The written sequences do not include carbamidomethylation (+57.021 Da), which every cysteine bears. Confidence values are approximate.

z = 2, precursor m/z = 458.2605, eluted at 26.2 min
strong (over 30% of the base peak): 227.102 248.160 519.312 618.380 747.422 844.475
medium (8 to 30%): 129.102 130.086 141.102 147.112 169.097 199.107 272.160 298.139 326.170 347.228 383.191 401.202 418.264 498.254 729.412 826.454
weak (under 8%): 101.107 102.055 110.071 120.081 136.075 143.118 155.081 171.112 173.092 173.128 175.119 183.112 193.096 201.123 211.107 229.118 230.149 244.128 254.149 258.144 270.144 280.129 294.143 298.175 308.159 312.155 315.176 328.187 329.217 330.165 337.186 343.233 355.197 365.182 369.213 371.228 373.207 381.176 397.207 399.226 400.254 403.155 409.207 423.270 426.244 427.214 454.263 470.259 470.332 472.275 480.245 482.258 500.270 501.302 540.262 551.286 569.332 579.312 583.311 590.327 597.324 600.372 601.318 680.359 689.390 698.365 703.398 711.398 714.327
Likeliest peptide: APEVTAVTK (almost certain)
Modified residues: none; Precursor mass error: -0.9 ppm; Intensity explained: 84%; Bond coverage: 8 of 8; From protein: Titin (Ttn, A2ASS6); Protein positions: 24531-24539; Stretches of unproven order: none
Fragment assignments: 147.112 is y(1), 248.160 is y(2), 347.228 is y(3), 418.264 is y(4), 519.312 is y(5), 618.380 is y(6), 747.422 is y(7), 844.475 is y(8), 169.097 is b(2), 298.139 is b(3), 397.207 is b(4), 498.254 is b(5), 129.102 is y(1)-H2O, 130.086 is y(1)-NH3, 230.149 is y(2)-H2O, 329.217 is y(3)-H2O, 400.254 is y(4)-H2O, 201.123 is y(4)-NH3 2+, 501.302 is y(5)-H2O, 600.372 is y(6)-H2O, 729.412 is y(7)-H2O, 280.129 is b(3)-H2O, 480.245 is b(5)-H2O, 551.286 is b(6)-H2O, 141.102 is a(2), 270.144 is a(3), 369.213 is a(4), 470.259 is a(5), 143.118 is internal AV-CO, 155.081 is internal TA-H2O, 171.112 is internal AV, 173.092 is internal TA, 199.107 is internal PE-CO, 211.107 is internal EV-H2O, 227.102 is internal PE, 229.118 is internal EV, 254.149 is internal VTA-H2O, 272.160 is internal VTA, 308.159 is internal PEV-H2O, 312.155 is internal EVT-H2O, 326.170 is internal PEV, 330.165 is internal EVT, 371.228 is internal VTAV, 373.207 is internal TAVT, 401.202 is internal EVTA, 427.214 is internal PEVT, 597.324 is internal PEVTAV, 101.107 is imm K, 102.055 is imm E

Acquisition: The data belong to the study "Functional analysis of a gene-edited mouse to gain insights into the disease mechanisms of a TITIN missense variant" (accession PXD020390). Derived from Mus musculus. Conditions of this sample: material: heart. Enzyme: trypsin. Data acquired on Q Exactive.